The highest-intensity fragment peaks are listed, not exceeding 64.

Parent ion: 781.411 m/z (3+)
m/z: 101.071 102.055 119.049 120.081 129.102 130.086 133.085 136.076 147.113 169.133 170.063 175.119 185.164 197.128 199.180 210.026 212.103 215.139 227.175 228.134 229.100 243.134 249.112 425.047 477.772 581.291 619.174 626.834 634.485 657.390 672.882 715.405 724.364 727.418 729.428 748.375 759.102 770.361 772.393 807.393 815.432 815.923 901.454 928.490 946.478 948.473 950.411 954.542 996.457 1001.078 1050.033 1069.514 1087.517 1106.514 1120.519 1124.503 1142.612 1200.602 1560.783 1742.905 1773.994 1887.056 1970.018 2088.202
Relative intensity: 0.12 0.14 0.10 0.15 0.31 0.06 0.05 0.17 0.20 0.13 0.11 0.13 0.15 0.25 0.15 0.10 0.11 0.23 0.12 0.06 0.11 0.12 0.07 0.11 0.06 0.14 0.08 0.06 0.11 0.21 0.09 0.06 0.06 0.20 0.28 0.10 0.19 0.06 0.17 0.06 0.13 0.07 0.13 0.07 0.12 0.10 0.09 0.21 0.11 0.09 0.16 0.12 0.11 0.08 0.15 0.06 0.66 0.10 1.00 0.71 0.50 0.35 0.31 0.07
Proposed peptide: AEVLKSEDGASLPVMDLTELPK
Probability correct: 0.90
PTMs: none
Intensity explained: 20%
Backbone bonds with an ion: 6 of 21
From protein: BRCA1-associated protein (BRAP, Q7Z569)
Observed mass: 2341.211 Da
Order taken from the database: A1-K5, S6-S11, P13-V14, M15-L20
Peak labels: 147.11 = y1; 946.48 = y8; 1142.61 = y10; 901.45 = y17++; 1087.52 = b11; 1200.60 = b12; 1050.03 = b20++; 129.10 = y1-H2O; 130.09 = y1-NH3; 928.49 = y8-H2O; 1069.51 = b11-H2O; 102.06 = imm(E)

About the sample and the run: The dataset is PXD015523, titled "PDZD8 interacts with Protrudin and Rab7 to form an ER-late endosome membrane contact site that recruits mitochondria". Organism of origin: Homo sapiens. The enzyme used for digestion was trypsin. The instrument was Q Exactive Plus. Processing: isotope clusters collapsed and converted to charge 1; other peaks left as measured.